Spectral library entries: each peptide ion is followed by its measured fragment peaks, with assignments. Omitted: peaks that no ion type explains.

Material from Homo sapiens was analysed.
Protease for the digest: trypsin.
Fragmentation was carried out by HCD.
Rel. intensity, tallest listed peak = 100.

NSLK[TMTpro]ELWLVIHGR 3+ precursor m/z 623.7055
<p m="110.071" h="35"/> [H immonium]
<p m="159.091" h="67"/> [W immonium]
<p m="174.087" h="38"/> [a2]
<p m="175.118" h="27"/> [y1]
<p m="184.071" h="12"/> [b2-H2O]
<p m="202.082" h="58"/> [b2]
<p m="232.140" h="22"/> [y2]
<p m="272.175" h="15"/> [internal LW-CO]
<p m="297.155" h="17"/> [b3-H2O]
<p m="300.170" h="20"/> [internal LW]
<p m="305.214" h="54"/> [tag ion]
<p m="315.165" h="22"/> [b3]
<p m="352.172" h="29"/> [y3-NH3]
<p m="369.198" h="31"/> [y3]
<p m="482.281" h="41"/> [y4]
<p m="546.394" h="15"/> [internal LK[TMTpro]]
<p m="562.352" h="36"/> [internal K[TMTpro]E]
<p m="581.350" h="70"/> [y5]
<p m="633.427" h="13"/> [internal SLK[TMTpro]]
<p m="675.436" h="26"/> [internal LK[TMTpro]E]
<p m="694.433" h="84"/> [y6]
<p m="876.508" h="17"/> [b5]
<p m="880.511" h="100"/> [y7]
<p m="993.596" h="17"/> [y8]
<p m="1122.636" h="14"/> [y9]
Conf.: 99%

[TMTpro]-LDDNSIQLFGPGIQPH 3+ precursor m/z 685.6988
<p m="110.071" h="32"/> [H immonium]
<p m="120.081" h="73"/> [F immonium]
<p m="155.081" h="21"/> [internal GP]
<p m="156.076" h="65"/> [y1]
<p m="214.154" h="14"/> [internal IQ-CO]
<p m="235.119" h="36"/> [y2-H2O]
<p m="242.149" h="22"/> [internal IQ]
<p m="253.129" h="73"/> [y2]
<p m="305.215" h="17"/> [tag ion]
<p m="363.177" h="15"/> [y3-H2O]
<p m="364.160" h="27"/> [y3-NH3]
<p m="396.223" h="19"/> [internal PGIQ]
<p m="418.299" h="37"/> [b1]
<p m="505.331" h="38"/> [a2]
<p m="533.326" h="23"/> [b2]
<p m="648.350" h="61"/> [b3]
<p m="705.365" h="20"/> [y7]
<p m="762.394" h="51"/> [b4]
<p m="821.431" h="20"/> [a5]
<p m="831.416" h="70"/> [b5-H2O]
<p m="849.426" h="100"/> [b5]
<p m="962.510" h="26"/> [b6]
<p m="1090.570" h="14"/> [b7]
<p m="1091.570" h="19"/> [b7 13C]
Conf.: 99%